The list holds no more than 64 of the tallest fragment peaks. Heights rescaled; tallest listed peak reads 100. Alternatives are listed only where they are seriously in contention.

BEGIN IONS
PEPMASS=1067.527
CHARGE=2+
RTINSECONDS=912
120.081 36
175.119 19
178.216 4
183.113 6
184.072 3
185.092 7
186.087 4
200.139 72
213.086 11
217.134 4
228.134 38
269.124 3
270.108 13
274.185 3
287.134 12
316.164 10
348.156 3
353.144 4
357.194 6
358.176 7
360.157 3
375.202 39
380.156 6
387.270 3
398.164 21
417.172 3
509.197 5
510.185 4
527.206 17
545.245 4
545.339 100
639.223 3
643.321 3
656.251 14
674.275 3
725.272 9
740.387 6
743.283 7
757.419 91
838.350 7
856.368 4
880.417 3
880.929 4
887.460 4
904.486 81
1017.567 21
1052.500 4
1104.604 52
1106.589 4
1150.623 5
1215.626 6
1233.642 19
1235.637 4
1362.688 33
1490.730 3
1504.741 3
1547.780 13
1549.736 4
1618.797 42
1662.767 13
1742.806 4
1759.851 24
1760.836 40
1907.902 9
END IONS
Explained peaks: 175.119 = y1 +R; 274.185 = y2 +V; 387.270 = y3 +I; 545.339 = y5 +GT; 757.419 = y7 +PD; 904.486 = y8 +F; 1017.567 = y9 +I; 1104.604 = y10 +S; 1233.642 = y11 +E; 1362.688 = y12 +E; 1490.730 = y13 +Q; 1547.780 = y14 +G; 1662.767 = y15 +D; 1759.851 = y16 +P; 880.417 = y16^2+; 228.134 = b2 +NL; 375.202 = b3 +F; 740.387 = y7-NH3; 887.460 = y8-NH3; 1215.626 = y11-H2O; 1742.806 = y16-NH3; 357.194 = b3-H2O; 358.176 = b3-NH3; 200.139 = a2; 185.092 = int. PD-CO; 186.087 = int. GQ; 213.086 = int. PD; 270.108 = int. PDG; 360.157 = int. FPD; 398.164 = int. PDGQ; 417.172 = int. FPDG; 527.206 = int. PDGQE; 656.251 = int. PDGQEE; 120.081 = imm(F)
Best match: NLFPDGQEESIFPDGTIVR - 99%
Modified residues: none
Formula: C95H144N24O32
Share of listed intensity explained: 78%
Bonds covered: 15 of 18
Observed mass: 2133.039 Da
Order not fixed by the main ion series: N1-L2, P13-D14, G15-T16

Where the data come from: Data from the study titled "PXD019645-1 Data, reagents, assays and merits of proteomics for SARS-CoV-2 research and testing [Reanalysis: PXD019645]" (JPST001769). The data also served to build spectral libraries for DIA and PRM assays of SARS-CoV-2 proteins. Protease used: trypsin. The measurements were made on Orbitrap Fusion Lumos.